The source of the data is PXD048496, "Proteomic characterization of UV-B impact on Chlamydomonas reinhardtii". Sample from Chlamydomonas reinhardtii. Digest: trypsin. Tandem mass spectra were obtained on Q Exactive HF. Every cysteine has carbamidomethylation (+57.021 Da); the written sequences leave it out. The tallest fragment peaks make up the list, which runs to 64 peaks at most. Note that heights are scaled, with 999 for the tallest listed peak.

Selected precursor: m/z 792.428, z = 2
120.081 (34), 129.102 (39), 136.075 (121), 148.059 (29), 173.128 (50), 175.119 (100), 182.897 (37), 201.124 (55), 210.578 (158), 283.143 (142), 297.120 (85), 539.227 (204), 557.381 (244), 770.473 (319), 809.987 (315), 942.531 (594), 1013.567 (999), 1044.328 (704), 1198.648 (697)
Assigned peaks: y10 at 1013.57, y12 at 1198.65, y9 at 942.53, y7 at 770.47, y5 at 557.38, y1 at 175.12, b2 at 201.12, a2 at 173.13
Putative IDs:
- SLGQGQAGDNVGLLVR (prob. 90%)
Modifications: none | Formula: C66H114N22O23 | Calculated monoisotopic mass: 1582.8427 Da | Cleavages seen: 7 of 15 | Protein: Elongation factor Tu (CHLRE_06g259150v5, A0A2K3DML6) | Order not shown by the fragments: S1-L2, G3-Q4, G5-Q6, G8-D9, N10-V11, G12-V15